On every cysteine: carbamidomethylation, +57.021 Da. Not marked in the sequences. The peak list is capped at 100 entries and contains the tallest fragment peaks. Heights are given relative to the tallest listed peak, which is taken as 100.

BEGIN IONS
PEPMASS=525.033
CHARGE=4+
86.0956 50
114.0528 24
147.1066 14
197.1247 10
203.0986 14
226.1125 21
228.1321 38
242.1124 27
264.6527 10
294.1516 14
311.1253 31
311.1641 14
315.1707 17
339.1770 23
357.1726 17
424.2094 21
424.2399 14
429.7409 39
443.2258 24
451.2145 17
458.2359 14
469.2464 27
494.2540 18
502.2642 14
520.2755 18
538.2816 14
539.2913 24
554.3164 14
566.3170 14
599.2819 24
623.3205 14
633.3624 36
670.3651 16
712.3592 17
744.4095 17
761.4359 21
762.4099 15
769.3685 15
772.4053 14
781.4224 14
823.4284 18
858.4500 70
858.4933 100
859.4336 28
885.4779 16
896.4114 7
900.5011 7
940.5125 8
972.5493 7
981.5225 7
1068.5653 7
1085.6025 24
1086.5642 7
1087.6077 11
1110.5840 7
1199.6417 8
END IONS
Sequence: [+42.0106]-AQSINITELNLPQLEMLK [fairly high, 90%]
Bond coverage: 6 of 17; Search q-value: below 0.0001; Source protein: Prefoldin subunit 5 (PFDN5, Q99471); Species: Homo sapiens; Measured neutral mass: 2096.103 Da; Stretches of unproven order: S3-L9, N10-L11, P12-Q13, E15-K18
Fragment annotation: y4 520.2755, y5 633.3624, y7^2 429.7409, y9 1085.6025, b1 114.0528, b2 242.1124, y4-H2O 502.2642, y9-NH3 1068.5653, int QSIN 443.2258, int PQLEM 599.2819, immonium L/I 86.0956

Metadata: Organism of origin: Homo sapiens. Experimental condition: material: induced pluripotent stem cells; strain: 32R1-P32. Enzymatic digestion was performed using trypsin. Measurements were performed with TripleTOF 5600 as the instrument.